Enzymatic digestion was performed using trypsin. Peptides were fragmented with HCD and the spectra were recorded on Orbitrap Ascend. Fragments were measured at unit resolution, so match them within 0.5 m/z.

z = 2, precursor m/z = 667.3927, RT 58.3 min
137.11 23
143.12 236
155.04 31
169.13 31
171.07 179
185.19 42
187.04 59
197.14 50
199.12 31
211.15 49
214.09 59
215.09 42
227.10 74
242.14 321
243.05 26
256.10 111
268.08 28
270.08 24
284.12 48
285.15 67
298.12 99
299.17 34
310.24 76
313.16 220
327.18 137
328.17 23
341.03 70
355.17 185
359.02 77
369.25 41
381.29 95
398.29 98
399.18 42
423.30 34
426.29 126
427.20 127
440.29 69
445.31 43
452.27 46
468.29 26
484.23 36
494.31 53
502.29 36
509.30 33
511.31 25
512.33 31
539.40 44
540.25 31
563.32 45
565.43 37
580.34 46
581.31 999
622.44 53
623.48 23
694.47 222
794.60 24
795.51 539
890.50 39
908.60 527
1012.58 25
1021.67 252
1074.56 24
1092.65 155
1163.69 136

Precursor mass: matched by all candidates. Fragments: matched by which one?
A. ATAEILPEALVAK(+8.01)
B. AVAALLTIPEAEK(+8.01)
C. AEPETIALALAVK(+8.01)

B

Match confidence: 99%
Peak annotations:
y5: 581.31
y7: 795.51
y8: 908.60
b3: 242.14
y9: 1021.67
a2: 143.12
y6: 694.47
b4: 313.16
y3: 355.17
b2: 171.07
y10: 1092.65
y11: 1163.69
b5: 426.29
a5 or y7^2: 398.29
a4: 285.15
a3: 214.09
b7-H2O: 622.44
y2: 284.12
y5-H2O: 563.32
b6: 539.40
y8-H2O: 890.50
y4: 484.23
y1: 155.04
y10-H2O: 1074.56
y1-H2O: 137.11
b7-H2O iso1: 623.48